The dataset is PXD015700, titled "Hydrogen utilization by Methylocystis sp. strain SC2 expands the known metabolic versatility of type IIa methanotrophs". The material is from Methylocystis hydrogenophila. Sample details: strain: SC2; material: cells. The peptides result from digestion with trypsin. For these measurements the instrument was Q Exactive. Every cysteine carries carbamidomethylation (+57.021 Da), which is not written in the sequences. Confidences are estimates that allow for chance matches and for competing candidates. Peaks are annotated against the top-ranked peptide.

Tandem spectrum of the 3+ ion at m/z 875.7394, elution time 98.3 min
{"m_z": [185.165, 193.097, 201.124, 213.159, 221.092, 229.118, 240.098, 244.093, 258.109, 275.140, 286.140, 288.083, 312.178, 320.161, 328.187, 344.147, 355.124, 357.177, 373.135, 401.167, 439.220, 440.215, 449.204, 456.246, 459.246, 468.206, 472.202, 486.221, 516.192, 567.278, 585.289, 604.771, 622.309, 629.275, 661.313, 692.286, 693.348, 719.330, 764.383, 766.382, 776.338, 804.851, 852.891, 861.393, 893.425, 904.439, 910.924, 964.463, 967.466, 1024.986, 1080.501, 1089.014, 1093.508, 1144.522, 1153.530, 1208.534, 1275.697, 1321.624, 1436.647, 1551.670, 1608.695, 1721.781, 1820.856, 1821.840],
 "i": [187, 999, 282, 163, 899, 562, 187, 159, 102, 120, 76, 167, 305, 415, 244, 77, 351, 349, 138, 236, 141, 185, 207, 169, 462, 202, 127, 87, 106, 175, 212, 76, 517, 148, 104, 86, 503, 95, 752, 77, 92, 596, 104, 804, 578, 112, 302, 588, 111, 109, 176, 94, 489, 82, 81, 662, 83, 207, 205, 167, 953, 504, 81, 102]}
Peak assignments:
193.097 a2
1608.695 y14
221.092 b2
861.393 y15^2
764.383 y6
1208.534 y10
804.851 y14^2
964.463 y8
893.425 y7
229.118 internal VE
622.309 y4
1721.781 y15
693.348 y5
1093.508 y9
459.246 y3
320.161 b3
355.124 internal EQD-H2O
357.177 internal VEQ
312.178 y2
910.924 y16^2
201.124 internal VE-CO
328.187 internal DLV
401.167 internal IGDD
449.204 b4
1321.624 y11
1436.647 y12
185.165 internal LV-CO
240.098 internal EQ-H2O
1080.501 y19-NH3^2
456.246 internal QDLV
288.083 internal GDD
1551.670 y13
213.159 internal LV
244.093 internal QD
373.135 internal EQD
472.202 internal VEQD
904.439 b8
967.466 y17^2
1024.986 y18^2
661.313 y11^2
258.109 internal EQ
1089.014 y19^2
776.338 y13^2
486.221 internal EQDL
692.286 b6
1144.522 y20-H2O^2
1820.856 y16
1153.530 y20^2
344.147 internal DDL
604.771 y10^2
286.140 internal IGD
Peptide call: GYVEQDLVIGDDLDEAEAAYFHR (0.99)
Mods: none | Formula: C116H169N29O41 | Calculated monoisotopic mass: 2624.2031 Da | Explained intensity: 90% | Cleavages seen: 20 of 22 | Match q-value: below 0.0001 | Protein match: DUF2628 domain-containing protein (F7D13_13755, A0ABX6EKY4)